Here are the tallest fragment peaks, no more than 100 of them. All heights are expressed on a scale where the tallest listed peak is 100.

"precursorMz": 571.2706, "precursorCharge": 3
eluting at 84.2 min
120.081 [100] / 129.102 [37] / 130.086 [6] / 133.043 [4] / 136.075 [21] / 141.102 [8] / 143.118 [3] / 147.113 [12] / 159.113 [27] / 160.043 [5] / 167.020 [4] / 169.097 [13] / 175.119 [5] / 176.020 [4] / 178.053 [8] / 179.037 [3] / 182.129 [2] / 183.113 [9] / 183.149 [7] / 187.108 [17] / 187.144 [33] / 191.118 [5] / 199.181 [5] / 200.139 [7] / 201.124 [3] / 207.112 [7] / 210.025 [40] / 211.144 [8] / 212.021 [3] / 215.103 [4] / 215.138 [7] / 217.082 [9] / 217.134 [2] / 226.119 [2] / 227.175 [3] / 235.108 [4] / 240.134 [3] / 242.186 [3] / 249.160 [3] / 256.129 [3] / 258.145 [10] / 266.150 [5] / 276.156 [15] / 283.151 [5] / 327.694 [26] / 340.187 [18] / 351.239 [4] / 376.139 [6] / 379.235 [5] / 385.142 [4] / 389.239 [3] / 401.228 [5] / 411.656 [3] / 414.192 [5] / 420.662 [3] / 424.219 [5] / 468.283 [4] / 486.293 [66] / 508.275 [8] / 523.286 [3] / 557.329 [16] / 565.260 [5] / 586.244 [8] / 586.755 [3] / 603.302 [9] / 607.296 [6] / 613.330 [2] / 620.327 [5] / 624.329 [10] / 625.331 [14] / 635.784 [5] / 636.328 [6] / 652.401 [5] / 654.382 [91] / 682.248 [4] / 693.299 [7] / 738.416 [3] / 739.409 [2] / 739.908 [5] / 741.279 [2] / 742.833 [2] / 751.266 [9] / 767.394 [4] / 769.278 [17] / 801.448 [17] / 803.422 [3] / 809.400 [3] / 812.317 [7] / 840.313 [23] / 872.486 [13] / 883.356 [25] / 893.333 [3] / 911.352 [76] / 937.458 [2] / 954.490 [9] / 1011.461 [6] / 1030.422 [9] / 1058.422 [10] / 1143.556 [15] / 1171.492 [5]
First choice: QVVDVC(cam)DEFSKEEK
Certainty: fairly confident
Calculated mass: 1710.7771 Da; Error: +7.5 ppm; Bond coverage: 9 of 13; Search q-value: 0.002; Order taken from the database: Q1-V2, D7-E8, S10-E12
Fragment annotation:
immonium F 120.081
y1-H2O 129.102
y1-NH3 130.086
immonium C(cam) 133.043
y1 147.113
a2 200.139
y2-H2O 258.145
y2 276.156
b4-H2O 424.219
b5-H2O 523.286
parent-H2O^3 565.260
y5-NH3 603.302
y5 620.327
y10^2 635.784
y11^2 693.299
y12^2 742.833
y6 767.394
y8 1011.461
y9 1171.492

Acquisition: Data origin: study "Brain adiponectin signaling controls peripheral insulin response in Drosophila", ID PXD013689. Species sampled: Drosophila melanogaster. Digested with trypsin. MS/MS acquired on Q Exactive.